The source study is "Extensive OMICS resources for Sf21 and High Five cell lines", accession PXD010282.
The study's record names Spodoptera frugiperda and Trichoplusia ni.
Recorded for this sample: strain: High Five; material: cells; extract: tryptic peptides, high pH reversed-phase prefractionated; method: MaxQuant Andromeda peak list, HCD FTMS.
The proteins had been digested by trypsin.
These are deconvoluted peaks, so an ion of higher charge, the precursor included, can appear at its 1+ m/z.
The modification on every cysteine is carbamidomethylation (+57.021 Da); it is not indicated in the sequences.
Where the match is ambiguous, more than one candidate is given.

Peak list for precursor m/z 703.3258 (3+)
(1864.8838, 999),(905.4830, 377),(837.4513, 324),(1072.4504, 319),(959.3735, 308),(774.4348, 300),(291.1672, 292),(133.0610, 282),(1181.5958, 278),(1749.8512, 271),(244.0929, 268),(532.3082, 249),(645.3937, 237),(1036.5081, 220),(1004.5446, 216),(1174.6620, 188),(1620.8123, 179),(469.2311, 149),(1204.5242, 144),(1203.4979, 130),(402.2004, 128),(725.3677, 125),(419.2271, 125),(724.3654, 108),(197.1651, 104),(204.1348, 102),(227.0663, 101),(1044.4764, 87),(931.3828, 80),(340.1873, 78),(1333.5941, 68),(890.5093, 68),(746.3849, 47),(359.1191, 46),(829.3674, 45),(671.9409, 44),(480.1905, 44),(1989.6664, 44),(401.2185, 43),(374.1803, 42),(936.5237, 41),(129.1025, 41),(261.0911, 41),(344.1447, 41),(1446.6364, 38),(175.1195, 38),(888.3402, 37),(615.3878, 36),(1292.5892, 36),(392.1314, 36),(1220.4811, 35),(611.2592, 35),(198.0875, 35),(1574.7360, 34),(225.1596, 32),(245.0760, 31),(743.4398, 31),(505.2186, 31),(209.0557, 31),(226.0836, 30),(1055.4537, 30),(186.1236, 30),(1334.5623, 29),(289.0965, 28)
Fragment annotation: 204.1348 is y2 +GK; 291.1672 is y3 +S; 419.2271 is y4 +Q; 532.3082 is y5 +L; 645.3937 is y6 +L; 774.4348 is y7 +E; 905.4830 is y8 +M; 1036.5081 is y9 +M; 746.3849 is y13^2; 1620.8123 is y14 +E; 1749.8512 is y15 +E; 1864.8838 is y16 +D; 244.0929 is b2 +DQ; 359.1191 is b3 +D; 888.3402 is b7; 959.3735 is b8 +A; 480.1905 is b8^2; 1072.4504 is b9 +I; 1203.4979 is b10 +M; 129.1025 is y1-H2O; 186.1236 is y2-H2O; 401.2185 is y4-H2O; 402.2004 is y4-NH3; 226.0836 is b2-H2O; 227.0663 is b2-NH3; 931.3828 is a8; 245.0760 is DE internal; 261.0911 is ME internal; 392.1314 is MME internal; 505.2186 is IMME internal
Possible peptides: {"DQDEEDRAIMMELLQSGK": 0.99}
Modifications: none; Elemental formula: C85H142N24O34S2; Calculated monoisotopic mass: 2106.9562 Da; Precursor mass error: -0.3 ppm; Cleavages seen: 14 of 17; Protein's organism: Trichoplusia ni; Stretches of unproven order: D1-Q2, D6-R7, G17-K18